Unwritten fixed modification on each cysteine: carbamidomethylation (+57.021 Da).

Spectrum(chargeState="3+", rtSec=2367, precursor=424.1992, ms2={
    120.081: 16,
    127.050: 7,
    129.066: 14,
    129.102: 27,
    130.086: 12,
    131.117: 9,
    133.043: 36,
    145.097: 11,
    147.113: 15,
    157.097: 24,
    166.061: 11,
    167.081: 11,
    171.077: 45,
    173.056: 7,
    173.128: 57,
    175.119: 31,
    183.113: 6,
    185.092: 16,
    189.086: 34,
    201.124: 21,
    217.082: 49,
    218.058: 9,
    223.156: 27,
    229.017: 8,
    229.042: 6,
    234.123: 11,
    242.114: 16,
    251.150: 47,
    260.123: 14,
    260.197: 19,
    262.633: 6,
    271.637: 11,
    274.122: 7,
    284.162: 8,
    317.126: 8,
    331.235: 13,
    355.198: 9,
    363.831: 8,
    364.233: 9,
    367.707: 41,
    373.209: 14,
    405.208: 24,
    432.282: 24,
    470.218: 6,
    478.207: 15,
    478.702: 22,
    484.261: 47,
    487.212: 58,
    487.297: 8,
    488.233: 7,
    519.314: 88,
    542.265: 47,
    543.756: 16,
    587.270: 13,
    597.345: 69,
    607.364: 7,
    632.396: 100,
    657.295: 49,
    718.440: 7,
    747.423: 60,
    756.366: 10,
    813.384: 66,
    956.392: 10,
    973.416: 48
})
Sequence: PSLCGVDHTER
Certainty: confident, 99%
Modifications: only the fixed ones
Chemical formula: C51H83N17O19S
Monoisotopic mass: 1269.5772 Da
Mass error: -1.1 ppm
Backbone bonds with an ion: 9 of 10
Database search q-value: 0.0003
Order not shown by the fragments: T9-E10
Fragment matches:
175.119	y1
405.208	y3
542.265	y4
271.637	y4(2+)
657.295	y5
756.366	y6
813.384	y7
973.416	y8
487.212	y8(2+)
543.756	y9(2+)
587.270	y10(2+)
185.092	b2
262.633	y4-H2O(2+)
956.392	y8-NH3
478.207	y8-H2O(2+)
478.702	y8-NH3(2+)
167.081	b2-H2O
157.097	a2
317.126	int. CGV
133.043	C(cam) immonium

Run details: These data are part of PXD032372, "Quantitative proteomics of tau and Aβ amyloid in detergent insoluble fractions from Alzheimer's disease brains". The biological material was derived from Homo sapiens. The protein sample was treated with trypsin for digestion. These are HCD spectra acquired on Orbitrap Eclipse.